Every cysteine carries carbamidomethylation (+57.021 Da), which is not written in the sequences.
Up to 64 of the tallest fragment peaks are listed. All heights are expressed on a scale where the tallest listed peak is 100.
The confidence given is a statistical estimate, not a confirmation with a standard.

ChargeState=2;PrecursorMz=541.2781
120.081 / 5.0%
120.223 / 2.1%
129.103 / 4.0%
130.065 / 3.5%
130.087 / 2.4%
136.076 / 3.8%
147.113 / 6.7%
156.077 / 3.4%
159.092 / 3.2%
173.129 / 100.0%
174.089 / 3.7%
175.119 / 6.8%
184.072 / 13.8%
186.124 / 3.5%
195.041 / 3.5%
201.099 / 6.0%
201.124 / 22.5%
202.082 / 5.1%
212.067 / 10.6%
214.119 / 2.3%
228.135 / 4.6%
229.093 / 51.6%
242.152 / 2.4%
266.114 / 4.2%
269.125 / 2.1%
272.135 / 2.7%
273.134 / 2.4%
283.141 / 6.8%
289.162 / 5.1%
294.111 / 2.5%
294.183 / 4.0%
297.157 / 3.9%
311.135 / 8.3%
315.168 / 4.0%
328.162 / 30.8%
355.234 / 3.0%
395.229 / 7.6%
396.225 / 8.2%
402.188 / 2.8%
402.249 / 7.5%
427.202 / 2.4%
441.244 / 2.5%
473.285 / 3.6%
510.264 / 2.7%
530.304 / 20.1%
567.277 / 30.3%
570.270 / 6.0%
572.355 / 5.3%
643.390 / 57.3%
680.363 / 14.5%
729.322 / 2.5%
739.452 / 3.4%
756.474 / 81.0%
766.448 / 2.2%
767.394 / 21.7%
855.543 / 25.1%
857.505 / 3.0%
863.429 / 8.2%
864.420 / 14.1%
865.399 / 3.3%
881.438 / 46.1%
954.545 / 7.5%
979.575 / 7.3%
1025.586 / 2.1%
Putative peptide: SLNSIGDTFK (0.99)
Elemental formula: C47H76N12O17; Monoisotopic mass: 1080.5451 Da; Bond coverage: 7 of 9; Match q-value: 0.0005; Protein: DNA, SC023 (AO090023000905, Q2UGB5); Protein positions: 89-98; Species: Aspergillus oryzae; Measured neutral mass: 1080.542 Da
Peak annotations: 173.129 a2, 881.438 y8, 567.277 y5, 201.124 b2, 767.394 y7, 680.363 y6, 864.420 y8-NH3, 863.429 y8-H2O, 395.229 y3, 147.113 y1, 120.081 immonium F, 294.183 y2, 129.103 y1-H2O, 315.168 b3, 297.157 b3-H2O, 130.087 y1-NH3

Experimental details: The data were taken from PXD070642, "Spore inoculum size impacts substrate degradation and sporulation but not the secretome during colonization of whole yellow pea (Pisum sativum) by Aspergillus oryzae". Species in the dataset: Lathyrus oleraceus and Aspergillus oryzae RIB40. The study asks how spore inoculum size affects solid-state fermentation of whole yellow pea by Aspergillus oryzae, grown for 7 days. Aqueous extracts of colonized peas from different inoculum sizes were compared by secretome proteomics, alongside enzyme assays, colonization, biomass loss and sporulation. The digestion used trypsin. The mass spectrometer used for acquisition was Orbitrap Exploris 480.